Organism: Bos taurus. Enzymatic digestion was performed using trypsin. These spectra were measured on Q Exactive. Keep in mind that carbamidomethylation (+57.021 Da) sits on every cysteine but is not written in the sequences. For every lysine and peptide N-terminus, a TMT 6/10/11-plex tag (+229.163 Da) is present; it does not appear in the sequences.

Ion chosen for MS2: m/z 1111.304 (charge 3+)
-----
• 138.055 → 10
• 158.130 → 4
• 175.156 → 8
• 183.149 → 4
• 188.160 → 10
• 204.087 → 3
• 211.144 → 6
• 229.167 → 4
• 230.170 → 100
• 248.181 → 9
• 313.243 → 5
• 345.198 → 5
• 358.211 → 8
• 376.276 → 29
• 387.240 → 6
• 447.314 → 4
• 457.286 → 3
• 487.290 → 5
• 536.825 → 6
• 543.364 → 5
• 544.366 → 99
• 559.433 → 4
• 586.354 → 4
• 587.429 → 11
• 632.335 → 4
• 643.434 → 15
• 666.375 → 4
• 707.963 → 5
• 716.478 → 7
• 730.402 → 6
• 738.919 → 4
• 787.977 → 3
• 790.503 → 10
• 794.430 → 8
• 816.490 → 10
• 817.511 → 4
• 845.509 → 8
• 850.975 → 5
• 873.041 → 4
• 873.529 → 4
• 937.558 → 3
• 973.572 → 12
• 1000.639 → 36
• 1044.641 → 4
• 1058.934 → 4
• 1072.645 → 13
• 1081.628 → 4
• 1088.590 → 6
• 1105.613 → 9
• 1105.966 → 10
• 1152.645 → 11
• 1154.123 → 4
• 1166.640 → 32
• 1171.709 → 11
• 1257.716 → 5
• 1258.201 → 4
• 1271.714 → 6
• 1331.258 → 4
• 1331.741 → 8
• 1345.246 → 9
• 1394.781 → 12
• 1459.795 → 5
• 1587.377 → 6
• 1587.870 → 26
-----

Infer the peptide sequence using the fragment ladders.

A neutral mass of 3330.890 Da follows from the precursor at m/z 1111.304 with charge 3+.

From a start of water plus a proton (19.018), the y ions read from the C-terminal end:
y1 376.276: +357.258 = K(+229.16)
y2 447.314: +71.038 = A
y3 544.366: +97.052 = P
y4 643.434: +99.068 = V
y5 790.503: +147.069 = F
y7 1000.639: +210.136 = a gap (could be L/I + P, in either order)
From the last y ion to the whole peptide (MH+): 2331.26 = residues not identified by this step

From the N-terminus, the b series, with one proton (1.007) as its origin:
b1 587.429: +586.422 = K(+229.16) with the terminal +229.16
b2 716.478: +129.049 = E
b3 845.509: +129.031 = E
b4 973.572: +128.063 = Q
b5 1072.645: +99.073 = V
b6 1171.709: +99.064 = V
b7 1331.741: +160.032 = C(+57.02)
b8 1459.795: +128.054 = Q
b9 1587.870: +128.075 = Q

Between the cleavages of b 1587.870 and y 1000.639, by the precursor mass: 744.40 = residues not identified by this step

So far the sequence reads KEEQVVCQQ(744.40 Da)(210.136 Da)FVPAK, with masses in place of the unread parts.

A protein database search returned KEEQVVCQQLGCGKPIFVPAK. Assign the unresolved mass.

The gap of 744.40 is LGC[Carbamidomethyl]GK[TMT6plex], calculated 744.416.
The gap of 210.136 is PI, calculated 210.137.
Calculated mass 3330.897 Da; observed 3330.890 Da.

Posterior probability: 0.99
Peak assignments: int. PI-CO at 183.149; int. PI at 211.144; whole tag at 230.170; int. PIF at 358.211; y1+ at 376.276; y5-NH3++ at 387.240; y2+ at 447.314; b4++ at 487.290; b5++ at 536.825; y3+ at 544.366; a1+ at 559.433; b6++ at 586.354; b1+ at 587.429; int. GCGK at 632.335; y4+ at 643.434; b7++ at 666.375; y9++ at 707.963; b2+ at 716.478; b8++ at 730.402; y10++ at 787.977; y5+ at 790.503; b9++ at 794.430; y11++ at 816.490; a3+ at 817.511; b3+ at 845.509; b10++ at 850.975; y12++ at 873.041; b4+ at 973.572; y7+ at 1000.639; a5+ at 1044.641; b5+ at 1072.645; b14++ at 1166.640; b6+ at 1171.709; b16++ at 1271.714; b7+ at 1331.741; b17++ at 1345.246; b18++ at 1394.781; b8+ at 1459.795; b9+ at 1587.870